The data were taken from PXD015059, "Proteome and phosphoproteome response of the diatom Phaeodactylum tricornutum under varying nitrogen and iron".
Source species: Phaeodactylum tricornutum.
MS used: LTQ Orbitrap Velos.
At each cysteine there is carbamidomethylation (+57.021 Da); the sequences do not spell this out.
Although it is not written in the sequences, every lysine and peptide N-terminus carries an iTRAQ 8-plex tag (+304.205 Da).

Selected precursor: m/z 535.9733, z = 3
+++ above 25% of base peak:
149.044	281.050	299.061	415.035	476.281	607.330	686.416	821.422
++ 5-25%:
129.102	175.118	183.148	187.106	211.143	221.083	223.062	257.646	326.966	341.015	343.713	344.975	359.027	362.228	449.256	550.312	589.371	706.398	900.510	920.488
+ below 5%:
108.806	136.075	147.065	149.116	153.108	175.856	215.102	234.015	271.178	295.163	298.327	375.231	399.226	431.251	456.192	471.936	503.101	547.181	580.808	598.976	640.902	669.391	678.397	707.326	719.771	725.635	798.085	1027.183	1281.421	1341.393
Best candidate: GSTGVDVPITSLR
Est. probability: 99%
Other possibilities: nothing close
PTMs: only the fixed ones | Error: -3.7 ppm | Share of listed intensity explained: 56% | Measured neutral mass: 1604.898 Da
Ions assigned:
y1 175.12
int. PI-28 183.15
int. VD-28 187.11
int. PI 211.14
int. VD 215.10
y2-17 271.18
y6^2+ 343.71
b1 362.23
y3 375.23
int. PITS 399.23
b2-18 431.25
b2 449.26
y4 476.28
b3 550.31
y5 589.37
b4 607.33
y6-17 669.39
a5 678.40
y6 686.42
b5 706.40
b6 821.42
y8 900.51
b7 920.49